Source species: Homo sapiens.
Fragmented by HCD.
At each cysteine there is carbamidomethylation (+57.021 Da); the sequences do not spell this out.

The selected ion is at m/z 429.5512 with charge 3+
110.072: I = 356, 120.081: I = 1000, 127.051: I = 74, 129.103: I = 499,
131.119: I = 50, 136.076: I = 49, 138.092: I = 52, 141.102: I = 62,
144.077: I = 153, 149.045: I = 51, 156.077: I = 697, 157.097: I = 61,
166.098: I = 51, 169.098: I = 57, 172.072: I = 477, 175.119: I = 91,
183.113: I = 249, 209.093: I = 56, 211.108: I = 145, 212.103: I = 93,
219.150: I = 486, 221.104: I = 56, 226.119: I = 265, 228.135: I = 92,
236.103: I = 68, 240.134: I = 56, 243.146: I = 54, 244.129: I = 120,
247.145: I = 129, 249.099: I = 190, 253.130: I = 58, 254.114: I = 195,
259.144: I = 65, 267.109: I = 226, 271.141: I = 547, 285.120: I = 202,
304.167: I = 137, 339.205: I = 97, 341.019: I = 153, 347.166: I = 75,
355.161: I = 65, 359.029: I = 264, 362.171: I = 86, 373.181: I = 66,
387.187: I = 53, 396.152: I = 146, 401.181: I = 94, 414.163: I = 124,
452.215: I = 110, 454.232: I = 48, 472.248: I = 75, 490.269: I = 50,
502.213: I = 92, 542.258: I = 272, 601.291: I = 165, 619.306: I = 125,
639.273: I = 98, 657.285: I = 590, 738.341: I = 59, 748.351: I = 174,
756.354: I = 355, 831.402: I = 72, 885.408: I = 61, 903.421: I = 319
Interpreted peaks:
110.072: immonium H
120.081: immonium F
129.103: int GV-CO
144.077: int NG-CO
156.077: y1+
157.097: int GV
172.072: int NG
211.108: b2-NH3+
219.150: int VF-CO
228.135: b2+
244.129: int DK
247.145: int VF
267.109: y2-H2O+
271.141: int NGV
285.120: y2+
304.167: int GVF
362.171: int FVD
387.187: int KEE
396.152: y3-H2O+
414.163: y3+
452.215: y7++
490.269: int FVDK
502.213: int DKEE
542.258: y4+
639.273: y5-H2O+
657.285: y5+
738.341: y6-H2O+
756.354: y6+
885.408: y7-H2O+
903.421: y7+
Top hit: INGVFVDKEEH
Confidence: almost certain, 99%
Next best: none close
PTMs: none | Molecular formula: C57H87N15O19 | Monoisotopic mass: 1285.6303 Da | Share of listed intensity explained: 69% | Bond coverage: 8 of 10 | From protein: Na(+)/H(+) exchange regulatory cofactor NHE-RF3 (PDZK1, Q5T2W1) | Location: 58-68 | Measured neutral mass: 1285.632 Da | Order not shown by the fragments: I1-N2, G3-V4